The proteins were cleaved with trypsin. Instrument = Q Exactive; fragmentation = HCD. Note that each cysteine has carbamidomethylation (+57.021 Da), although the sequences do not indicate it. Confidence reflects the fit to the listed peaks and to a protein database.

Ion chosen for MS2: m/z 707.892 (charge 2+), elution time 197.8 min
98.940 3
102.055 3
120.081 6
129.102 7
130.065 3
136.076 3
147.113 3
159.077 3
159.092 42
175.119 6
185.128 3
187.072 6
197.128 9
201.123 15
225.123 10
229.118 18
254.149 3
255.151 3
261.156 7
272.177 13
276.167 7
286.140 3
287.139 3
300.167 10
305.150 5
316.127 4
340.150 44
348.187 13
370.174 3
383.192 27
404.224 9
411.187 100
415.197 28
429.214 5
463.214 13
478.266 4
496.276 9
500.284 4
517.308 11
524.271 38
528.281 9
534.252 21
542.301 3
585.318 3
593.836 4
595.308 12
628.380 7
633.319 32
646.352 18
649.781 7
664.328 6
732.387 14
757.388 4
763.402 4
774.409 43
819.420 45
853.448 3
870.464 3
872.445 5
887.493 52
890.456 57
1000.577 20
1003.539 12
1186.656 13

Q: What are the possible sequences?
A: {"VQ(+0.98)WLLQELQTR": 0.99}

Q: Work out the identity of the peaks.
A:
175.119 y1
276.167 y2
404.224 y3
517.308 y4
646.352 y5
774.409 y6
887.493 y7
1000.577 y8
1186.656 y9
593.836 y9(2+)
229.118 b2
415.197 b3
528.281 b4
500.284 y4-NH3
757.388 y6-NH3
870.464 y7-NH3
585.318 y9-NH3(2+)
201.123 a2
429.214 int(Q(+0.98)WL)
102.055 Imm-E
159.092 Imm-W